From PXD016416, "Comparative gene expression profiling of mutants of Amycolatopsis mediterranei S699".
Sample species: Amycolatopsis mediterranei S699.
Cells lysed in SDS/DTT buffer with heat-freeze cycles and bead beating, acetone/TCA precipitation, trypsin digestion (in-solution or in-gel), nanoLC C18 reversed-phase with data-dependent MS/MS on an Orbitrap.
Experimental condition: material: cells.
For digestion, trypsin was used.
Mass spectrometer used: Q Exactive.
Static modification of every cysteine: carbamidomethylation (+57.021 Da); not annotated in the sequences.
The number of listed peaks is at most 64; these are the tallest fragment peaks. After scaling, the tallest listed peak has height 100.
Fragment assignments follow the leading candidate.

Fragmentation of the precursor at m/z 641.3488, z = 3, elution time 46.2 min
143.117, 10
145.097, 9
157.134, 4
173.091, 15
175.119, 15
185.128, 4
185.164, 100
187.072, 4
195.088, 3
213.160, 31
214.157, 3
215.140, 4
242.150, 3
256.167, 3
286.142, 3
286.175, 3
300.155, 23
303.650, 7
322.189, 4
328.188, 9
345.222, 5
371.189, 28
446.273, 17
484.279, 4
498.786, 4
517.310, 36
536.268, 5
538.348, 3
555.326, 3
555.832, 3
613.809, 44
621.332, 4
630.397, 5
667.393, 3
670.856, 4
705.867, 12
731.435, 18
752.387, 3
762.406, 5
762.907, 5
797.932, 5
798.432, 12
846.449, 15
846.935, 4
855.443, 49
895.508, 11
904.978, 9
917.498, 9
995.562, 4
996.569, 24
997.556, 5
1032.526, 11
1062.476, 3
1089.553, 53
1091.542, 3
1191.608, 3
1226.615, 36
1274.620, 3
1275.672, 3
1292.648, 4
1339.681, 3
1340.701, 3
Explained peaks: 145.097 = internal AT-CO; 157.134 = internal AL-CO; 173.091 = internal AT; 175.119 = y1; 185.128 = internal AL; 185.164 = a2; 187.072 = internal DA; 195.088 = internal HG; 213.160 = b2; 215.140 = internal TI; 256.167 = internal ALA; 286.142 = internal VDA; 286.175 = internal TIA; 300.155 = internal DAL; 322.189 = internal ALH; 328.188 = b3; 345.222 = y3; 371.189 = internal DALA; 446.273 = y4; 517.310 = y5; 536.268 = y11-H2O(2+); 613.809 = y12(2+); 630.397 = y6; 705.867 = y14(2+); 731.435 = y7; 762.406 = y15(2+); 762.907 = y15(2+) iso1; 797.932 = y16(2+); 846.449 = y17-H2O(2+); 846.935 = y17-NH3(2+); 855.443 = y17(2+); 904.978 = y18(2+); 917.498 = y9; 1032.526 = y10; 1089.553 = y11; 1191.608 = b12; 1226.615 = y12; 1274.620 = b13-H2O; 1292.648 = b13; 1339.681 = y13
Rank 1: LVDALALHGDADTIATGLR (99%)
Mods: none | Chemical formula: C83H140N24O28 | Intensity explained: 83% | Bond coverage: 16 of 18 | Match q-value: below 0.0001 | From protein: Luciferase-like domain-containing protein (RAM_46725, A0A9R0P7U0) | Protein positions: 224-242 | Taxon: Amycolatopsis mediterranei | Observed mass: 1921.025 Da | Residues the ladder does not order: A11-D12, G17-L18